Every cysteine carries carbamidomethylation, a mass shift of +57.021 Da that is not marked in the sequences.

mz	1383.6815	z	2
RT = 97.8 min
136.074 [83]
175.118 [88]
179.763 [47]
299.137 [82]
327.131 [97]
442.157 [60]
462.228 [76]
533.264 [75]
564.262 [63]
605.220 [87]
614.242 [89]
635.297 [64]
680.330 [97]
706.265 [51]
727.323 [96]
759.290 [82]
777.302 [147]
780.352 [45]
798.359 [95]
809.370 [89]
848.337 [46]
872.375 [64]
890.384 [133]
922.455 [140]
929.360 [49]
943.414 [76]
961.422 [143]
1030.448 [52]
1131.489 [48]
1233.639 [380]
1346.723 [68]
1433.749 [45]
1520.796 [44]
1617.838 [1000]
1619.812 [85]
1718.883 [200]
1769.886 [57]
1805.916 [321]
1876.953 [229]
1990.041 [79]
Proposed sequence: YYYDTALASTPSSLPTILEFATADR
Confidence: very high, 99%
Formula: C126H188N28O42; Precursor mass error: +1.8 ppm; Matched intensity: 85%; Backbone bonds with an ion: 18 of 24; From protein: Amidohydrolase-related domain-containing protein (Mp_7g01790, A0AAF6BV55); Protein's organism: Marchantia polymorpha; Neutral mass: 2765.348 Da
Interpreted peaks:
y15	1617.838
y11	1233.639
y17	1805.916
y18	1876.953
y16	1718.883
b6	777.302
b8	961.422
y8	922.455
b7	890.384
y6	680.330
b2	327.131
y7	809.370
y1	175.118
b4	605.220
Y immonium	136.074
a2	299.137
b6-H2O	759.290
y19	1990.041
b8-H2O	943.414
y4	462.228
y5	533.264
y12	1346.723
b7-H2O	872.375
internal YYD	442.157
b9-H2O	1030.448
b5	706.265
b10-H2O	1131.489
y13	1433.749
y14	1520.796

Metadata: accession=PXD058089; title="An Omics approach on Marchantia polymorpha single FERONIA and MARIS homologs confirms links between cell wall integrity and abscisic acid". Biological source: Marchantia polymorpha. Sample details: run type: fraction series; material: thallus with rhizoids; pooled conditions: Tak-1, Tak-2, Mpfer-1, Mpmri-1; extract: strong cation exchange fractionation; fraction: SCX fraction 8. Enzymatic digestion was performed using trypsin. The fragmentation method was HCD, and the measurements were made on Q Exactive Plus.